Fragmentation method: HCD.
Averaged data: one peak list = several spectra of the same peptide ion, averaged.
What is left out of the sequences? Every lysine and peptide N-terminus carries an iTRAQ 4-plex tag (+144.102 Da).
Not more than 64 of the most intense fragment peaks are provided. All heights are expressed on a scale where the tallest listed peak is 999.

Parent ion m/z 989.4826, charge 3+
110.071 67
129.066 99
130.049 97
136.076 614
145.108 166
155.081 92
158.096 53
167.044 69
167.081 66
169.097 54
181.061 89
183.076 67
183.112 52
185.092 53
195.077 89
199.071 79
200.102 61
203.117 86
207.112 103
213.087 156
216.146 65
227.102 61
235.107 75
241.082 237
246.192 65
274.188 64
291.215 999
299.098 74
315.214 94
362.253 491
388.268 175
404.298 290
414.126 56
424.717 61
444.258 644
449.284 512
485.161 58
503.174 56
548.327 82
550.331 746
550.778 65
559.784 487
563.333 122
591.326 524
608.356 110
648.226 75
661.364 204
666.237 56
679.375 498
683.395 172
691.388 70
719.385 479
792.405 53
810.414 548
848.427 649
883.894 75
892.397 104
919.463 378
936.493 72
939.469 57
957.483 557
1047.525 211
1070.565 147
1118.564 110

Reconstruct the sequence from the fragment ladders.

Precursor m/z = 989.4826, charge = 3+, neutral mass = 2965.426 Da.

The y series goes from the C-terminus, and its starting value is water plus a proton (19.018):
y1 291.215: +272.197 = K(+144.10)
y2 362.253: +71.038 = A
y3 449.284: +87.031 = S
y4 550.331: +101.047 = T
y5 679.375: +129.044 = E
y6 810.414: +131.039 = M
y7 957.483: +147.069 = F
y8 1070.565: +113.082 = L/I
What is left from the last y ion to MH+: 1895.87 = a gap that this step does not resolve

b series read N-terminus first; origin at a proton (1.007):
b1 216.146: +215.139 = A with the terminal +144.10
b2 315.214: +99.068 = V
b3 444.258: +129.044 = E
b4 591.326: +147.068 = F
b5 719.385: +128.059 = Q
b6 848.427: +129.042 = E
b7 919.463: +71.036 = A
b8 1047.525: +128.062 = Q
b9 1118.564: +71.039 = A

Given the precursor mass, the b ion at 1118.564 and the y ion at 1070.565 break bonds that are 778.31 apart: a gap that this step does not resolve

Partial sequence: AVEFQEAQA[778.31]LFMETSAK. L is written for L/I.

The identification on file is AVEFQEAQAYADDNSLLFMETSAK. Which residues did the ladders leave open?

778.31: YADDNSL, 778.313 by calculation
Calculated mass 2965.426 Da; observed 2965.426 Da.

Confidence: confident, 99%
Explained peaks:
ion	m/z
immonium Y	136.08
intact tag	145.11
int AQ	200.10
int AY-CO	207.11
b1	216.15
int AY	235.11
y1-NH3	274.19
y1	291.22
b2	315.21
y2	362.25
b3	444.26
y3	449.28
y4	550.33
a4	563.33
b4	591.33
y5-H2O	661.36
y5	679.38
a5	691.39
b5	719.39
y6-H2O	792.41
y6	810.41
b6	848.43
b7	919.46
y7-H2O	939.47
y7	957.48
b8	1047.53
y8	1070.57
b9	1118.56